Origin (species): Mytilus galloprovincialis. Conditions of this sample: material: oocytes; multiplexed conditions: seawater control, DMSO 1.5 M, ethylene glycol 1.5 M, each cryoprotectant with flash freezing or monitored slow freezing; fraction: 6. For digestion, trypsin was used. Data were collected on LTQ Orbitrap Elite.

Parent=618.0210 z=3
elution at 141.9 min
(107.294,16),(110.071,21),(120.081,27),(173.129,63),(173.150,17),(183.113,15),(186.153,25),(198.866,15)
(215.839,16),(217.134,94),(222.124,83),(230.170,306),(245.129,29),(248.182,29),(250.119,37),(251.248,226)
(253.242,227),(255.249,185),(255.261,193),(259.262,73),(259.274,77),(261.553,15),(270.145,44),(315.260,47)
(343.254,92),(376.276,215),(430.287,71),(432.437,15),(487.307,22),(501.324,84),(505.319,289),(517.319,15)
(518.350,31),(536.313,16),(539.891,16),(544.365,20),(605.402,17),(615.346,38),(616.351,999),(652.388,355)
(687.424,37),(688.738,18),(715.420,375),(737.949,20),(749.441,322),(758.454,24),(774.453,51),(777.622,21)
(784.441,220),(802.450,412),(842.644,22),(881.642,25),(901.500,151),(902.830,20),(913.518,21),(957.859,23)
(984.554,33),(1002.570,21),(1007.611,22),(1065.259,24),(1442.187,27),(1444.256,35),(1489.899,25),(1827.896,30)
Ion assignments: y1+ +K[+229.1629] at 376.276, y2+ +E at 505.319, y3+ +F at 652.388, y4+ +P at 749.441, b1+ +[+229.1629]-L at 343.254, b2+ +S at 430.287, b3+ +A at 501.324, b4+ +D at 616.351, b5+ +V at 715.420, b6+ +S at 802.450, b8+ +IS at 1002.570, y2-H2O+ at 487.307, b6-H2O+ at 784.441, b8-H2O+ at 984.554, a1+ at 315.260, a5+ at 687.424, a6+ at 774.453, internal-PF-CO at 217.134, internal-PF at 245.129, Imm-F at 120.081, whole tag at 230.170
Plausible peptides: {"[+229.1629]-LSADVSISTPFEK[+229.1629]": "firm"}
Calculated monoisotopic mass: 1851.0395 Da; Error: +0.9 ppm; Matched intensity: 67%; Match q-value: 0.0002; Protein: VWFD domain-containing protein (MGAL_10B042482, A0A8B6HNU7); Protein positions: 251-263; Order not fixed by the main ion series: I7-S8